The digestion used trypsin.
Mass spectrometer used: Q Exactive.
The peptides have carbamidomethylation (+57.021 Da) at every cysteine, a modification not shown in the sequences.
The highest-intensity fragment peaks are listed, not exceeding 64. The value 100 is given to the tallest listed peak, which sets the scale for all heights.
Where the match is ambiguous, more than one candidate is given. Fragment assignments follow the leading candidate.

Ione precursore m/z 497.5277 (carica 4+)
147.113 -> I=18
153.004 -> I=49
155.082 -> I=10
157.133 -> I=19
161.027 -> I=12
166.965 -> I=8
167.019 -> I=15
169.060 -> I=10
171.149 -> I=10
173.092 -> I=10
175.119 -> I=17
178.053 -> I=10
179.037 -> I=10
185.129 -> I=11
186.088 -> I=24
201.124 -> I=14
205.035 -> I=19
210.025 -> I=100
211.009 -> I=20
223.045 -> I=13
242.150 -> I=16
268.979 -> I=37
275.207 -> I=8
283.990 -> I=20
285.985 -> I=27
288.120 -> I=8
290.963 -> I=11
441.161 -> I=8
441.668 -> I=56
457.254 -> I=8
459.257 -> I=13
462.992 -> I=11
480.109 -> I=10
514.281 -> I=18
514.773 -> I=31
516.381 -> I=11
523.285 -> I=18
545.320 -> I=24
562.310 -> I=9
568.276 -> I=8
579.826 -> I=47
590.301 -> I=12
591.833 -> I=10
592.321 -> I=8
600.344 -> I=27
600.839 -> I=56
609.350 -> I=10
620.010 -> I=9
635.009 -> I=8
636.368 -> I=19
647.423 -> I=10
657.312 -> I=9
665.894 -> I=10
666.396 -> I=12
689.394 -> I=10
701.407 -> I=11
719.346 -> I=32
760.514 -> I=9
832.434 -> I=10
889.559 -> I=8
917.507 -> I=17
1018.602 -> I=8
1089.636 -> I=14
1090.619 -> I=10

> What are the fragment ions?
147.11 (y1 +K), 275.21 (y2 +K), 516.38 (y4 +KL), 647.42 (y5 +M), 760.51 (y6 +I), 889.56 (y7 +E), 1018.60 (y8 +E), 1089.64 (y9 +A), 545.32 (y9²⁺), 609.35 (y10²⁺ +Q), 665.89 (y11²⁺ +I), 701.41 (y12²⁺ +A), 186.09 (b2 +GQ), 657.31 (b7), 600.34 (y10-H2O²⁺), 600.84 (y10-NH3²⁺), 169.06 (b2-NH3), 568.28 (b6-H2O), 288.12 (internal-ATD), 666.40 (y11²⁺+i)

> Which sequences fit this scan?
GQATDIAIQAEEIMKLKK
P(correct): 99%
Alternatives: -

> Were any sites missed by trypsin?
Total missed: 2 (after K15 and K17).

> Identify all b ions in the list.
b2 and b7.